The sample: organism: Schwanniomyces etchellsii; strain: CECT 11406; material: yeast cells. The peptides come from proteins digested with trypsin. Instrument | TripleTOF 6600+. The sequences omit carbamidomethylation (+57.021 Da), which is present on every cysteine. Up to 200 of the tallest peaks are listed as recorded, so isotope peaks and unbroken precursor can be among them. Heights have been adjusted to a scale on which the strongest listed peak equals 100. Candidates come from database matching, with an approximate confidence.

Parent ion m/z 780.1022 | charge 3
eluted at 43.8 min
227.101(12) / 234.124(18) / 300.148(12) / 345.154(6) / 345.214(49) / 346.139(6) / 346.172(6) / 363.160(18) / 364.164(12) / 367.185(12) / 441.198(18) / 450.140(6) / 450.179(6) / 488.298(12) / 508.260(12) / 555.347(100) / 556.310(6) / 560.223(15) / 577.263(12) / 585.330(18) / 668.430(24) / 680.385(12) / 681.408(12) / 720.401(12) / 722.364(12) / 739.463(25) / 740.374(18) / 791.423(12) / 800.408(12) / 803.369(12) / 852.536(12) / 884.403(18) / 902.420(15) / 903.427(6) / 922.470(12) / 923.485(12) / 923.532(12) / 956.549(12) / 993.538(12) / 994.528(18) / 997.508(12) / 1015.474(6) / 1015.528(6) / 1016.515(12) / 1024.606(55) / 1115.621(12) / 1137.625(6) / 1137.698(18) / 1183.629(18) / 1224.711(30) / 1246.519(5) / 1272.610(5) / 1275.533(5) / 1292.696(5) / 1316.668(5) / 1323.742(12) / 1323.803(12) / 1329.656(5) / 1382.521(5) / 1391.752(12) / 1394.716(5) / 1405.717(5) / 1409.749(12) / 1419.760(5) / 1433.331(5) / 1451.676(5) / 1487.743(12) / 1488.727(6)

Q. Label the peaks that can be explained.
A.
ion	m/z
y5	555.347
y10	1024.606
y3	345.214
y12	1224.711
y7	739.463
y6	668.430
a2	234.124
b3	363.160
internal VDPE	441.198
b8-H2O	884.403
y11	1137.698
b8	902.420
internal PE	227.101
b5	577.263
b7	803.369
b9-H2O	997.508
y13	1323.803
b3-H2O	345.154
b3-NH3	346.139
b9	1015.528
b8 isotope	903.427

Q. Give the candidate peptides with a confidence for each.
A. {"NFTVDPEVIVSLGDLAIPLPTK": "99%"}

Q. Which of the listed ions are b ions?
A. b3, b5, b7, b8 and b9.

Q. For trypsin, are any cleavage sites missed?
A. None.